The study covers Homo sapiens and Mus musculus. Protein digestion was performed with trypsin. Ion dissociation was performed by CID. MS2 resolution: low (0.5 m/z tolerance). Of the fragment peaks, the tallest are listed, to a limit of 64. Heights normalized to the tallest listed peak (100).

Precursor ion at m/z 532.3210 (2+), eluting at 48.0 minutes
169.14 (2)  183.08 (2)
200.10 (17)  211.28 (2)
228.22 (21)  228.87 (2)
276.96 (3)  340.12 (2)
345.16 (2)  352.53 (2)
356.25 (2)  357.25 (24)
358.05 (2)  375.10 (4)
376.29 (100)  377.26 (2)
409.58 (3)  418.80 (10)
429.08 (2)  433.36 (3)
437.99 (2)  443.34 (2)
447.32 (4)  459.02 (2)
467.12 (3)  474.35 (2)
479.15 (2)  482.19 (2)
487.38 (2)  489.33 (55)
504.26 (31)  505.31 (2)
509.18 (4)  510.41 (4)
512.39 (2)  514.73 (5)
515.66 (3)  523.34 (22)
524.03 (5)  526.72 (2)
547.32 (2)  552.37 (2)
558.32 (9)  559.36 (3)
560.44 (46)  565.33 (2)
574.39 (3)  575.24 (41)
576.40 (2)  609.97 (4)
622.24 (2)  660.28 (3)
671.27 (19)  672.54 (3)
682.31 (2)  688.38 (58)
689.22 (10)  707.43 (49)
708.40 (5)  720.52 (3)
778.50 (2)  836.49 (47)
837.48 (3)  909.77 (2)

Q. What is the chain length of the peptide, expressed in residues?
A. It contains 7 residues.

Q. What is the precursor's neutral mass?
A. The expression (m/z − 1.00728) × 2 evaluates to 1062.627 Da.

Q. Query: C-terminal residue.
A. Lysine [K].

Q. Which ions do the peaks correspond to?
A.
- a2, 200.10
- b2, 228.22
- b3-NH3, 340.12
- b3, 357.25
- b3+i, 358.05
- y1, 376.29
- y1+i, 377.26
- y5²⁺, 418.80
- y2, 489.33
- b4, 504.26
- b4+i, 505.31
- precursor-H2O²⁺, 523.34
- b5-NH3, 558.32
- b5-NH3+i, 559.36
- y3, 560.44
- b5, 575.24
- b5+i, 576.40
- b6-NH3, 671.27
- b6, 688.38
- b6+i, 689.22
- y4, 707.43
- y4+i, 708.40
- y5, 836.49
- y5+i, 837.48

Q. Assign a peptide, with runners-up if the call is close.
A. NIEFALK[TMT6plex]
Certainty: 0.99
Other candidates: none close